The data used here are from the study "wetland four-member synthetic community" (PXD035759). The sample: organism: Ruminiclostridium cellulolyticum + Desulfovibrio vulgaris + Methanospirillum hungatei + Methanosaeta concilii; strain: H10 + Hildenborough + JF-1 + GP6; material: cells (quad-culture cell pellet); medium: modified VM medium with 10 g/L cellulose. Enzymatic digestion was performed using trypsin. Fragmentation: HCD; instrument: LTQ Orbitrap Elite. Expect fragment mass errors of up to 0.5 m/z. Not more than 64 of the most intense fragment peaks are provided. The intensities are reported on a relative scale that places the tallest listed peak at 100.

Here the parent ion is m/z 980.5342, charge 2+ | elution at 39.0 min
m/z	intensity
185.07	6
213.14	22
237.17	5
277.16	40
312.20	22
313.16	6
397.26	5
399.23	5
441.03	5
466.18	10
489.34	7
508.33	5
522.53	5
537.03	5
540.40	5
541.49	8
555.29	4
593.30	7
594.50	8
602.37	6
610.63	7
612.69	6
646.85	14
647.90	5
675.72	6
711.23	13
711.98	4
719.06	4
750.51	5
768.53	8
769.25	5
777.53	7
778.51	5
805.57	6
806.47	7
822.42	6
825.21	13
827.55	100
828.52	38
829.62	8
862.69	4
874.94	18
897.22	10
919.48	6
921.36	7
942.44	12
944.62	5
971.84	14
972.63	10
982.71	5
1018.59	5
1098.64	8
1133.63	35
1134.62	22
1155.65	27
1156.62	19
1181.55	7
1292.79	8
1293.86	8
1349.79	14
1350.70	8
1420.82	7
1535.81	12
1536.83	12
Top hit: LVVIDAGHGGVDPGALGGSIR (99%)
Molecular formula: C85H142N26O27
Monoisotopic mass: 1959.0538 Da
Error: +0.0 ppm
Bonds covered: 13 of 20
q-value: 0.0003
Protein match: Cell wall hydrolase/autolysin (Ccel_1350, B8I1A6)
Protein positions: 319-339
Assignments:
185.07: a2
213.14: b2
312.20: b3
397.26: a4
489.34: y5
540.40: b5
593.30: b6-H2O
602.37: y6
646.85: y14(2+)
711.23: y16(2+)
768.53: y17(2+)
777.53: a8
805.57: b8
825.21: y18(2+)
827.55: y9
828.52: y9 M+1
874.94: y19(2+)
919.48: b10
942.44: y10
971.84: p-H2O(2+)
1018.59: b11
1098.64: y12
1133.63: b12
1134.62: b12 M+1
1155.65: y13
1156.62: y13 M+1
1292.79: y14
1293.86: y14 M+1
1349.79: y15
1350.70: y15 M+1
1420.82: y16
1535.81: y17
1536.83: y17 M+1